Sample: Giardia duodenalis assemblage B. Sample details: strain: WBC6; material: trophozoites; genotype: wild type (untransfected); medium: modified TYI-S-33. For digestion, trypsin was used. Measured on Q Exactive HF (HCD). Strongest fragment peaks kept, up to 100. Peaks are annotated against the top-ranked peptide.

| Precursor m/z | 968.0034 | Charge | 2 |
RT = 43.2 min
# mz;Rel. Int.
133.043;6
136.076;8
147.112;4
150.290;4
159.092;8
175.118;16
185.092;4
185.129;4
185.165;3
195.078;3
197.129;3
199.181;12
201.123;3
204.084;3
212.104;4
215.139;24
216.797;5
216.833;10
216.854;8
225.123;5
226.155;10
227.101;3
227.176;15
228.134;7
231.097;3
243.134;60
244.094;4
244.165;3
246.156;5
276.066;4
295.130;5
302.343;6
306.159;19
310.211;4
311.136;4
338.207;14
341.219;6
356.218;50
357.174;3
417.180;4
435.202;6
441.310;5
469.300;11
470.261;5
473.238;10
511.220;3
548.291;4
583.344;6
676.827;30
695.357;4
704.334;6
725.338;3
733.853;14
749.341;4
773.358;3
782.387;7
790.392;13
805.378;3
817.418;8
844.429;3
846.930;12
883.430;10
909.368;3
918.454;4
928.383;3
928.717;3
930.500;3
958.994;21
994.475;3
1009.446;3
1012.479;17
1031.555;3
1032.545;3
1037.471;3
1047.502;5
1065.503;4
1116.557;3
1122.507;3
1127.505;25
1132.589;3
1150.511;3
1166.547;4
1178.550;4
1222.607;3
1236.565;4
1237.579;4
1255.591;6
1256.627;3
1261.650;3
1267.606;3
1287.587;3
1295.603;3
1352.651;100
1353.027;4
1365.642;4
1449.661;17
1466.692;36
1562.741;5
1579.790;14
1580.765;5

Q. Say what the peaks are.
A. 175.118 [y1], 199.181 [int. II-CO], 212.104 [int. NP], 215.139 [a2], 225.123 [b2-H2O], 226.155 [int. PK], 227.176 [int. II], 228.134 [int. LN], 231.097 [int. ET], 243.134 [b2], 306.159 [y2], 338.207 [b3-H2O], 341.219 [int. ILN], 356.218 [b3], 435.202 [y3], 441.310 [a4], 469.300 [b4], 548.291 [y4], 583.344 [b5], 676.827 [y11++], 695.357 [y5], 725.338 [y12-NH3++], 733.853 [y12++], 782.387 [y6], 790.392 [y13++], 846.930 [y14++], 883.430 [y7], 958.994 [precursor-H2O++], 994.475 [y8-H2O], 1012.479 [y8], 1127.505 [y9], 1237.579 [y10-H2O], 1255.591 [y10], 1352.651 [y11], 1449.661 [y12-NH3], 1466.692 [y12], 1562.741 [y13-NH3], 1579.790 [y13]

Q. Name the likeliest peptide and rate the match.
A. {"EIILNPKDETSFIEMR": 0.90}

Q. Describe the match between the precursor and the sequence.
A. From the calculated m/z, 967.9982, an error of +5.3 ppm follows.

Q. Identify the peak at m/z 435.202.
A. The peak at m/z 435.202 is assigned to y3, which represents the last 3 residues (EMR), charge 1+.

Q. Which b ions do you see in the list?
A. b2, b3, b4 and b5.